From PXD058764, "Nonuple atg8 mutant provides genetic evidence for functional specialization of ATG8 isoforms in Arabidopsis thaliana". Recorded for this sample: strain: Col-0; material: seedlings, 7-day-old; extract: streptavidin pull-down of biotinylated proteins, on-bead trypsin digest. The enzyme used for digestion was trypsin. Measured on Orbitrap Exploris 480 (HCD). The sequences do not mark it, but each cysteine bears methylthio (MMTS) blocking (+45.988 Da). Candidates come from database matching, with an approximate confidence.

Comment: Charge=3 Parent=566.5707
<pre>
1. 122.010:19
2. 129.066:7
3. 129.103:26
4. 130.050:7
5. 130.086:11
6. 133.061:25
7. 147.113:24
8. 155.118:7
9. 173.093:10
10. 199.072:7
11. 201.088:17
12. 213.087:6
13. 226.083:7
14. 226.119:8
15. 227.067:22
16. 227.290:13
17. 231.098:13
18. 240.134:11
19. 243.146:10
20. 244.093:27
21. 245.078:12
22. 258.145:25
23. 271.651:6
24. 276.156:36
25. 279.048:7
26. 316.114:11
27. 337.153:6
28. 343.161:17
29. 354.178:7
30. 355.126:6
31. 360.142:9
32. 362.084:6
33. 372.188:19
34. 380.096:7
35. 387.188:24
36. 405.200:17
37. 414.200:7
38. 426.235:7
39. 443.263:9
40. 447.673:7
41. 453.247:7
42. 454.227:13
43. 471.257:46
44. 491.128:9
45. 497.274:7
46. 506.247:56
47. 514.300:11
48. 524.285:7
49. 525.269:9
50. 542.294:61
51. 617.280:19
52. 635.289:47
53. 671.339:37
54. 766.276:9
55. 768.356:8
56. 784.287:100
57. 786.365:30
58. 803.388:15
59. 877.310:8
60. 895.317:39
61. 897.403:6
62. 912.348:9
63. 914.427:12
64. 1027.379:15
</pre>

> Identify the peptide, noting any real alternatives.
{"KNEVAEDQCETEEK": "99%"}

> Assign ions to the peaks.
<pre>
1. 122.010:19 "none"
2. 129.066:7 "none"
3. 129.103:26 "y1-18"
4. 130.050:7 "none"
5. 130.086:11 "y1-17"
6. 133.061:25 "none"
7. 147.113:24 "y1"
8. 155.118:7 "none"
9. 173.093:10 "int(AE-28)"
10. 199.072:7 "none"
11. 201.088:17 "int(AE)"
12. 213.087:6 "int(ET-18)"
13. 226.083:7 "int(NE-18)"
14. 226.119:8 "b2-17"
15. 227.067:22 "int(ED-18)"
16. 227.290:13 "none"
17. 231.098:13 "int(ET)"
18. 240.134:11 "none"
19. 243.146:10 "b2"
20. 244.093:27 "int(NE)"
21. 245.078:12 "int(ED)"
22. 258.145:25 "y2-18"
23. 271.651:6 "b5^2"
24. 276.156:36 "y2"
25. 279.048:7 "int(CE)"
26. 316.114:11 "int(AED)"
27. 337.153:6 "none"
28. 343.161:17 "int(NEV)"
29. 354.178:7 "b3-18"
30. 355.126:6 "none"
31. 360.142:9 "int(ETE)"
32. 362.084:6 "int(CET-18)"
33. 372.188:19 "b3"
34. 380.096:7 "int(CET)"
35. 387.188:24 "y3-18"
36. 405.200:17 "y3"
37. 414.200:7 "int(NEVA)"
38. 426.235:7 "none"
39. 443.263:9 "a4"
40. 447.673:7 "y7-18^2"
41. 453.247:7 "b4-18"
42. 454.227:13 "b4-17"
43. 471.257:46 "b4"
44. 491.128:9 "none"
45. 497.274:7 "none"
46. 506.247:56 "y4"
47. 514.300:11 "a5"
48. 524.285:7 "b5-18"
49. 525.269:9 "b5-17"
50. 542.294:61 "b5"
51. 617.280:19 "y5-18"
52. 635.289:47 "y5"
53. 671.339:37 "b6"
54. 766.276:9 "y6-18"
55. 768.356:8 "b7-18"
56. 784.287:100 "y6"
57. 786.365:30 "b7"
58. 803.388:15 "none"
59. 877.310:8 "none"
60. 895.317:39 "y7-17"
61. 897.403:6 "b8-17"
62. 912.348:9 "y7"
63. 914.427:12 "b8"
64. 1027.379:15 "y8"
</pre>